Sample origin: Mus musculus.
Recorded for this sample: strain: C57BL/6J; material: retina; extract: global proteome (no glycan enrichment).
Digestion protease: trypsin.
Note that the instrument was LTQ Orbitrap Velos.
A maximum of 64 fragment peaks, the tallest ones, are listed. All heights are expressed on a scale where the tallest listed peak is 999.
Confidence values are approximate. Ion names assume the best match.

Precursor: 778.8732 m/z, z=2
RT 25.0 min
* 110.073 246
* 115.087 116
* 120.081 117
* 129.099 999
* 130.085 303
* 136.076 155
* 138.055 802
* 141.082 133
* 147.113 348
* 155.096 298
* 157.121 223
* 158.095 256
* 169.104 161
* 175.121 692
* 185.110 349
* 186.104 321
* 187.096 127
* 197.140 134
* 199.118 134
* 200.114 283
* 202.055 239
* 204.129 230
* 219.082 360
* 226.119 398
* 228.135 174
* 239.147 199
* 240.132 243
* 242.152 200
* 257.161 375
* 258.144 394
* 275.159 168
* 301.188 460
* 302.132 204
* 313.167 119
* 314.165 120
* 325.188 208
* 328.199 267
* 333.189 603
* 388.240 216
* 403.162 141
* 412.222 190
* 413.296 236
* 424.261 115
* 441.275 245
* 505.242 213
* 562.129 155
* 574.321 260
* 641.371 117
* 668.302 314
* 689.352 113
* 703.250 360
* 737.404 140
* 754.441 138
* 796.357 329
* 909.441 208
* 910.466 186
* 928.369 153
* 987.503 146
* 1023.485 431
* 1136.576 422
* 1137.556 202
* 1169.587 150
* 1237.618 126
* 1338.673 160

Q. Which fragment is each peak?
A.
| m/z | ion |
|---|---|
| 175.121 | y1 +R |
| 333.189 | y3 +SA |
| 505.242 | y5 +GD |
| 668.302 | y6 +Y |
| 796.357 | y7 +Q |
| 909.441 | y8 +I |
| 1023.485 | y9 +N |
| 1136.576 | y10 +L |
| 1237.618 | y11 +T |
| 1338.673 | y12 +T |
| 219.082 | b2 +AM(ox) |
| 158.095 | y1-17 |
| 403.162 | b4-18 |
| 136.076 | imm(Y) |

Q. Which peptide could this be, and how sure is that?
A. AM(ox)TTLNIQYGDSAR (0.99)
Another precursor seems to contribute: KGAAIEALNDGELQK, 2+, precursor 778.92. Ions: y1 147.113, b3 257.161, b4 328.199, y5 574.321, y6 689.352, b12 1169.587